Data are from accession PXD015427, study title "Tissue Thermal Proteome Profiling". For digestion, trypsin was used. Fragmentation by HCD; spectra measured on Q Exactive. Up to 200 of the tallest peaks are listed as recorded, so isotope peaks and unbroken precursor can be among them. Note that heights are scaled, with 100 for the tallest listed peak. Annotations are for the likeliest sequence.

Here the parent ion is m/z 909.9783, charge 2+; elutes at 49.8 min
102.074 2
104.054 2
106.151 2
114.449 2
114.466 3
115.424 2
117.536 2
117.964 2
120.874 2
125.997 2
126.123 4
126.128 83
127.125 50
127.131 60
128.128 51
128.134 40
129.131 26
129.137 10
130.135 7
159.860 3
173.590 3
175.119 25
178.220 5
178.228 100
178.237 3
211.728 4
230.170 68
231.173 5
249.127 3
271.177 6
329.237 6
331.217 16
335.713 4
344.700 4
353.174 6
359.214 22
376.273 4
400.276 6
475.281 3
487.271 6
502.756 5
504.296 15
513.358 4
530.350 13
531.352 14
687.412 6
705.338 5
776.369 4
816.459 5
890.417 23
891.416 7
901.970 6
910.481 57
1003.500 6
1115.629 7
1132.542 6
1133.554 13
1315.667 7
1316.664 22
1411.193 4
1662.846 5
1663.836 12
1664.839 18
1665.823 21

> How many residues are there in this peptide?
13 residues long.

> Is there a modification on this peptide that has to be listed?
Yes, this peptide has a TMT 6/10/11-plex tag on the N-terminus and dioxidation on W3.

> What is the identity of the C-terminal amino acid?
R = arginine.

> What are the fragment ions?
y1 +R 175.119 | y6 687.412 | y7 +E 816.459 | b1 +(tmt)-E 359.214 | b2 +Q 487.271 | b3 +W(diox) 705.338 | b4 +A 776.369 | b5 +N 890.417 | b6 +L 1003.500 | b7 +E 1132.542 | y2-NH3 271.177 | y11-NH3 1315.667 | a1 331.217 | tag ion 230.170 | tag reporter 126.123 | tag reporter 126.128 | tag reporter 127.125 | tag reporter 127.131 | tag reporter 128.128 | tag reporter 128.134 | tag reporter 129.131 | tag reporter 129.137 | tag reporter 130.135 | tag ion 13C 231.173 | b5 13C 891.416

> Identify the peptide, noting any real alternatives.
(tmt)-EQW(diox)ANLEQLSAIR [90%]

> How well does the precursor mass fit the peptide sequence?
Taking 909.9810 as the calculated m/z, the error equals -3.0 ppm.

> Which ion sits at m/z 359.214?
Identity of m/z 359.214: b1 - the first residue (E), charge 1+.